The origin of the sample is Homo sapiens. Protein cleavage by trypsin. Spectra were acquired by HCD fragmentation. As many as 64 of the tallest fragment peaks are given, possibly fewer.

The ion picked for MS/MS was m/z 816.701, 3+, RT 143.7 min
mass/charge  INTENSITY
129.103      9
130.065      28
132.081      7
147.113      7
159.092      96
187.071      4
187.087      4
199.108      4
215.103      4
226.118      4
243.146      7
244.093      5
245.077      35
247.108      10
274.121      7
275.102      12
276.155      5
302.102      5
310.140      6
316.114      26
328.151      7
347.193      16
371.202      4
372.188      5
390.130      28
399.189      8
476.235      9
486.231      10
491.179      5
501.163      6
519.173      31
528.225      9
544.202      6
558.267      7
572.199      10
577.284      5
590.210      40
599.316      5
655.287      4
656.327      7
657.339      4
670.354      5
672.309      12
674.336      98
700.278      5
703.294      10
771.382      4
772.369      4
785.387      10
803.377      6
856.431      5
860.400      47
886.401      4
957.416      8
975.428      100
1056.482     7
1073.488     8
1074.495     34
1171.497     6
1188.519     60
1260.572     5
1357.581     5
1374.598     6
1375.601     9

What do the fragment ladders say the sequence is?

Precursor record: m/z 816.701 | charge 3+ | neutral mass 2447.081 Da.

From a start of water plus a proton (19.018), the y ions read from the C-terminal end:
y1 147.113: +128.095 = K
y2 276.155: +129.042 = E
y3 347.193: +71.038 = A
y4 476.235: +129.042 = E
y5 577.284: +101.049 = T
y6 674.336: +97.052 = P
y7 803.377: +129.041 = E
y8 860.400: +57.023 = G
y9 975.428: +115.028 = D
y10 1074.495: +99.067 = V
y11 1260.572: +186.077 = W
y12 1375.601: +115.029 = D
From the end of the y ladder to the whole peptide (MH+): 1072.49 = unidentified residues

In the b series, reading runs from the N-terminus and begins at a proton (1.007):
b? 275.102: +274.095 = unidentified residues
b? 390.130: +115.028 = D
b? 519.173: +129.043 = E
b? 590.210: +71.037 = A
b? 703.294: +113.084 = L/I
b? 1073.488: +370.194 = unidentified residues
b? 1188.519: +115.031 = D
b? 1374.598: +186.079 = W

Combined: <274.095>DEAL<370.194>DWVDGEPTEAEK. These steps give only the mass of each gap. Leu and Ile weigh the same, so both are written L.

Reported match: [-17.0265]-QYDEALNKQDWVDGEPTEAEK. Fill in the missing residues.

- [-17.0265]-QY: calculated 274.095, observed 274.095
- NKQ: calculated 370.196, observed 370.194
The peptide's calculated mass is 2447.076 Da.

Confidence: 99%
Peaks accounted for: y1-18 = 129.10, y1 = 147.11, imm. W = 159.09, int GE = 187.07, int PT = 199.11, int VD = 215.10, int NK = 243.15, int QD = 244.09, int DE = 245.08, a2 = 247.11, b2 = 275.10, y2 = 276.16, int EPT-18 = 310.14, int DEA = 316.11, int EPT = 328.15, y3 = 347.19, int NKQ = 371.20, int KQD = 372.19, b3 = 390.13, int PTEA = 399.19, y4 = 476.24, int NKQD = 486.23, a4 = 491.18, b4-18 = 501.16, b4 = 519.17, int KQDW = 558.27, b5-18 = 572.20, y5 = 577.28, b5 = 590.21, y6-18 = 656.33, y6 = 674.34, b6 = 703.29, y7 = 803.38, y8 = 860.40, y9-18 = 957.42, y9 = 975.43, b9 = 1073.49, y10 = 1074.50, b10-17 = 1171.50, b10 = 1188.52, y11 = 1260.57, b11-17 = 1357.58, b11 = 1374.60, y12 = 1375.60